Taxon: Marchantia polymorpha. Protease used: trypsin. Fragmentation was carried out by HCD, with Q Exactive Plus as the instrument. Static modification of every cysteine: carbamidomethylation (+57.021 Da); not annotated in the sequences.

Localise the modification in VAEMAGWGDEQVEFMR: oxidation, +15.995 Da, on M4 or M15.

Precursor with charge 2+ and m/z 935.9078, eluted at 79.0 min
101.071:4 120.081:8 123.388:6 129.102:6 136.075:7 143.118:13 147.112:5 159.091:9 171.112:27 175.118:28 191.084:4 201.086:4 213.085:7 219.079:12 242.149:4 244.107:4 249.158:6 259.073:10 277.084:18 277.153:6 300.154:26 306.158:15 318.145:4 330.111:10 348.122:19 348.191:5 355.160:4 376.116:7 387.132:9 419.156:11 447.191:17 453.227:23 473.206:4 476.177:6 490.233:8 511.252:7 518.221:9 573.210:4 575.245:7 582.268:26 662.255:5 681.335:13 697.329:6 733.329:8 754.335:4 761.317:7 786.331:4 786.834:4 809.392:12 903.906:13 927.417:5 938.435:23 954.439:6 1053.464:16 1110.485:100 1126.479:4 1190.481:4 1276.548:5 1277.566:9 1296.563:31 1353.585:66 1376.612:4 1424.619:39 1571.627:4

Site assignment: M4 (VAEM(ox)AGWGDEQVEFMR). y9 at 1110.485, y11 at 1353.585 and y12 at 1424.619: consistent with M4, not with M15.

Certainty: 99%
Marked peaks:
101.07  immonium Q
120.08  immonium F
143.12  a2
159.09  immonium W
171.11  b2
175.12  y1
191.08  M(ox)A-CO internal
201.09  AE internal
219.08  M(ox)A internal
244.11  GW internal
259.07  EM(ox)-H2O internal
277.08  EM(ox) internal
300.15  b3
306.16  y2
330.11  AEM(ox)-H2O internal
348.12  AEM(ox) internal
419.16  AEM(ox)A internal
447.19  b4
453.23  y3
490.23  a5
511.25  b6-CH4SO
518.22  b5
575.25  b6
582.27  y4
681.34  y5
697.33  b7-CH4SO
754.34  y13-CH4SO^2+
786.33  y13^2+
786.83  y13^2+ M+1
809.39  y6
903.91  precursor-CH4SO^2+
938.44  y7
1053.46  y8
1110.49  y9
1126.48  b11-CH4SO
1190.48  b11
1296.56  y10
1353.59  y11
1424.62  y12